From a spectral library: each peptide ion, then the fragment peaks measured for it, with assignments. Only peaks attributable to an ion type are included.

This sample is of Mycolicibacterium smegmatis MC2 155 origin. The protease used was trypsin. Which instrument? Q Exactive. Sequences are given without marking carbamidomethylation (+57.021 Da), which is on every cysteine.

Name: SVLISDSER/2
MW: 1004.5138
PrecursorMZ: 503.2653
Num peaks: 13
72.0815 236 immonium V
84.0450 60 immonium E-H2O
86.0970 976 immonium L/I
158.0921 60 y1-NH3
159.1125 999 a2
175.1184 264 y1
187.1073 553 b2
300.1910 150 b3
391.1919 262 y3
506.2219 62 y4
593.2510 502 y5
706.3332 312 y6
819.4196 221 y7
Confidence: 99%

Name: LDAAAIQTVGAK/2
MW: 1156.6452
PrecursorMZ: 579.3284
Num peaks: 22
84.0449 175 immonium Q-NH3
84.0812 111 immonium K-NH3
86.0969 999 immonium L/I
101.0712 191 immonium Q
129.1021 180 y1-H2O
130.0859 155 y1-NH3
147.1126 139 y1
201.1229 312 a2
214.1175 68 internal AAA
229.1176 557 b2
258.1082 122 internal DAA
275.1704 163 y3
300.1544 231 b3
329.1450 92 internal DAAA
371.1893 81 b4
374.2371 130 y4
475.2856 123 y5
586.3191 75 y6-NH3
603.3416 147 y6
716.4227 98 y7
787.4600 180 y8
858.4943 93 y9
Confidence: 99%